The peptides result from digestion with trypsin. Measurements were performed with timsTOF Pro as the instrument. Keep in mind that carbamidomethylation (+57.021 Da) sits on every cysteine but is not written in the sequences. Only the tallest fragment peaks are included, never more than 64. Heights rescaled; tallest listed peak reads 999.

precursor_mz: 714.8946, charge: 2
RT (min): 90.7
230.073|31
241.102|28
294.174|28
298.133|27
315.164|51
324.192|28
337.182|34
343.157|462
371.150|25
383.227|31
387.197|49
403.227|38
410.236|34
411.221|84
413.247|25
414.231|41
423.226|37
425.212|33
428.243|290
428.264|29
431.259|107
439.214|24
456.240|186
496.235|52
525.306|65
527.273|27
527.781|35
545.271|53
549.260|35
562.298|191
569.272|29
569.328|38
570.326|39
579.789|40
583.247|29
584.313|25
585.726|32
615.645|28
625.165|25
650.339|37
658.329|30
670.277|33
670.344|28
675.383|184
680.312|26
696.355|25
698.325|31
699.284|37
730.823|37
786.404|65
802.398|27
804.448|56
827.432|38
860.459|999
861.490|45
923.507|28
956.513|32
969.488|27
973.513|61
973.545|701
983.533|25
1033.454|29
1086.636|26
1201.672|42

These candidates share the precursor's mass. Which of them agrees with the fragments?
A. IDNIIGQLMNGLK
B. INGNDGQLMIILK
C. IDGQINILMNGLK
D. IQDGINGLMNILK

It is A, IDNIIGQLMNGLK.

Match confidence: 0.99
Fragment annotation: 315.164: a3, 343.157: b3, 413.247: y4-H2O, 414.231: y4-NH3, 431.259: y4, 439.214: b4-NH3, 456.240: b4, 545.271: y5-NH3, 562.298: y5, 569.328: b5, 675.383: y6, 786.404: y7-NH3, 860.459: y8, 956.513: y9-NH3, 973.545: y9, 1086.636: y10